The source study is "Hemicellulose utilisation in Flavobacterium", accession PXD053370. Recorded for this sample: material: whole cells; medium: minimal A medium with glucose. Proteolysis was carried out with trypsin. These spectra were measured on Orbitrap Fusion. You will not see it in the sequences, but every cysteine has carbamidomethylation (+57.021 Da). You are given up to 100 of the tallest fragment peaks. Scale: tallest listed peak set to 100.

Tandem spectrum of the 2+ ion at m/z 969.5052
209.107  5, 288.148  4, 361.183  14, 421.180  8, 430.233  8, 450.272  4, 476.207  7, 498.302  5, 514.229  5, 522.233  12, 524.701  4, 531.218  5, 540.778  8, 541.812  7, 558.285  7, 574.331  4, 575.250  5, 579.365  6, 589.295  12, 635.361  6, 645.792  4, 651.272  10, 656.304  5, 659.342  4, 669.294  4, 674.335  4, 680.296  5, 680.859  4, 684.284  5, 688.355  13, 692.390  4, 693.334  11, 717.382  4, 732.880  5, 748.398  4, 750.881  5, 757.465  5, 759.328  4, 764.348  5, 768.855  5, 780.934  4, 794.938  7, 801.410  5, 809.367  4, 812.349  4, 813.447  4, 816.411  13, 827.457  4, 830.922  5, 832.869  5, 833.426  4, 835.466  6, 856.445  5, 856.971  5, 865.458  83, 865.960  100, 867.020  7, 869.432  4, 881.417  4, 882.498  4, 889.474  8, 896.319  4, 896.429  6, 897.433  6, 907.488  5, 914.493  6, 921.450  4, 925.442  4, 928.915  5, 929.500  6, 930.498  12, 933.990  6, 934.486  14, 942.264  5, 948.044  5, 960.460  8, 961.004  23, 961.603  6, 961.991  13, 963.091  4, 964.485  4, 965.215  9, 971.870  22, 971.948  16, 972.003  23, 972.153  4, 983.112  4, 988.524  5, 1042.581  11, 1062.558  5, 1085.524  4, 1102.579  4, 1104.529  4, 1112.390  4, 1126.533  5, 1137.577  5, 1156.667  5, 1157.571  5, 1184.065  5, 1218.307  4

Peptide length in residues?
Length: 17 residues.

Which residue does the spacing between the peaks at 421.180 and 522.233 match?
The spacing of 101.053 matches threonine (T), whose residue mass is 101.048.

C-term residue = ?
That is arginine (R).

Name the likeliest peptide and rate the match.
AHPDTFNILLQVLDEGR [99%]

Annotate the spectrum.
ion	m/z
y3	361.18
y4	476.21
y5	589.30
y6	688.36
y7	816.41
y8	929.50
y9	1042.58
y11^2+	635.36
y15^2+	865.46
y16^2+	933.99
b2	209.11
b4	421.18
b5	522.23
b6	669.29
b8	896.43
y15-H2O^2+	856.45
b3-H2O	288.15
precursor-NH3^2+	961.00
int PDTFN	575.25
y15^2+ 13C	865.96
b8 13C	897.43